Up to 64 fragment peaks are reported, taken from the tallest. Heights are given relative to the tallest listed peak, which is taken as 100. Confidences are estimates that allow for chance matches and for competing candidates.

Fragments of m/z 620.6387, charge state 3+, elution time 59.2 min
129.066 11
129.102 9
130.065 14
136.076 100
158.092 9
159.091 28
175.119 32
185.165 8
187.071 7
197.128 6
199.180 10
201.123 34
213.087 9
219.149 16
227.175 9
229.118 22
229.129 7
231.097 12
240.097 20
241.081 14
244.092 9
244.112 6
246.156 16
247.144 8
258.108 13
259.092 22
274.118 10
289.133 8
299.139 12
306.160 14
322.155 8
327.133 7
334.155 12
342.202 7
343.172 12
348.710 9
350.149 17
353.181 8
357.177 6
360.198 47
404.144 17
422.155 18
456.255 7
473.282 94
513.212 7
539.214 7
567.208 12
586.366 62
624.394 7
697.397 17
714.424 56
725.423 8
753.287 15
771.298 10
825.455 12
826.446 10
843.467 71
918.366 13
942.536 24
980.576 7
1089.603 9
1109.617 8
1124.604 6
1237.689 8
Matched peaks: 175.119 y1; 246.156 y2; 360.198 y3; 473.282 y4; 586.366 y5; 714.424 y6; 843.467 y7; 942.536 y8; 1089.603 y9; 259.092 b2; 422.155 b3; 771.298 b5; 918.366 b6; 158.092 y1-NH3; 229.129 y2-NH3; 343.172 y3-NH3; 456.255 y4-NH3; 697.397 y6-NH3; 825.455 y7-H2O; 826.446 y7-NH3; 241.081 b2-H2O; 404.144 b3-H2O; 567.208 b4-H2O; 753.287 b5-H2O; 231.097 a2; 199.180 int(LL-CO); 201.123 int(VE-CO); 219.149 int(FV-CO); 227.175 int(LL); 229.118 int(VE); 240.097 int(EQ-H2O); 247.144 int(FV); 258.108 int(EQ); 299.139 int(YY-CO); 306.160 int(WF-CO); 322.155 int(YW-CO); 327.133 int(YY); 334.155 int(WF); 350.149 int(YW); 357.177 int(VEQ); 513.212 int(YYW); 136.076 imm(Y); 159.091 imm(W)
Putative IDs:
1. EEYYWFVEQLLNAR: 99%
Mods: none | Mass error: +2.8 ppm | Explained intensity: 85% | Backbone bonds with an ion: 11 of 13 | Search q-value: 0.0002 | From protein: Methylenetetrahydrofolate--tRNA-(uracil-5-)-methyltransferase TrmFO (trmFO, B5Y8G1) | Position in protein: 194-207 | Observed mass: 1858.894 Da | Order not shown by the fragments: Y4-W5

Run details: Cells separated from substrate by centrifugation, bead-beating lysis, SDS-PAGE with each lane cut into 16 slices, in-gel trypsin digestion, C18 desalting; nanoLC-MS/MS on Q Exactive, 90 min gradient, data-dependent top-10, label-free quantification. Experimental condition: organism: SEM1b microbial consortium (Ruminiclostridium thermocellum, Coprothermobacter proteolyticus, Methanothermobacter thermautotrophicus and others); material: cells from culture; medium: spruce cellulose medium; time: 18 h. Proteins were cut into peptides with trypsin. Data were collected with HCD fragmentation on Q Exactive.